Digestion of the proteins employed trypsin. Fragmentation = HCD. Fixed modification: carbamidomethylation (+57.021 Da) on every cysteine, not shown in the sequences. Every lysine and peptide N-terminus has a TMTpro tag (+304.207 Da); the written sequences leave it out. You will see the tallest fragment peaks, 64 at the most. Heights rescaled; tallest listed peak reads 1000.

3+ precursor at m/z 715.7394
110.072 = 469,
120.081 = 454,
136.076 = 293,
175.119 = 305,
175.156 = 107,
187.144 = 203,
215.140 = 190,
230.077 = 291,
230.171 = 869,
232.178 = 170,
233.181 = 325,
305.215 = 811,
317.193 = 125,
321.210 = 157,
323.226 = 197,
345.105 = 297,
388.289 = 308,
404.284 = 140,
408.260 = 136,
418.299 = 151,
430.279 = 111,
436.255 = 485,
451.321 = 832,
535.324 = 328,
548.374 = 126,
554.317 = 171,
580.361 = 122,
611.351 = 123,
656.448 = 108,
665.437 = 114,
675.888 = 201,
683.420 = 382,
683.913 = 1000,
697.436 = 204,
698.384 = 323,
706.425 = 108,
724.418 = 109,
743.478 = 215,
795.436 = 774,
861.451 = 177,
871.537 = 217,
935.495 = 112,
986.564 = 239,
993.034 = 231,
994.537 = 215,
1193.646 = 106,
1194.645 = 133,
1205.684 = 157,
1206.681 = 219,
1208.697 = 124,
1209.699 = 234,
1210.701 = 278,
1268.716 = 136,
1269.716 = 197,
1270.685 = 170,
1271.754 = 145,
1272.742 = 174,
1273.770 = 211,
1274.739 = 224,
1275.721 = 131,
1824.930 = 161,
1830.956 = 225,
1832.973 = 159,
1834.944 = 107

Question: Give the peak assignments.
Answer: 451.321 y1; 611.351 y2; 795.436 y4; 436.255 b1; 535.324 b2; 698.384 b3; 861.451 b4; 675.888 b6++; 724.418 b7++; 1210.701 y5-NH3; 408.260 a1; 136.076 Y immonium; 305.215 cleaved tag

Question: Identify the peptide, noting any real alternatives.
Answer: MVYYGKPSCK - high

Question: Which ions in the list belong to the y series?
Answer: y1, y2 and y4.

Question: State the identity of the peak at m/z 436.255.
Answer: The ion b1 accounts for m/z 436.255: the first residue (M), charge 1+.

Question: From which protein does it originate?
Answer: Polynucleotide 5'-hydroxyl-kinase NOL9 (NOL9, Q5SY16, Homo sapiens), residues 371 to 380.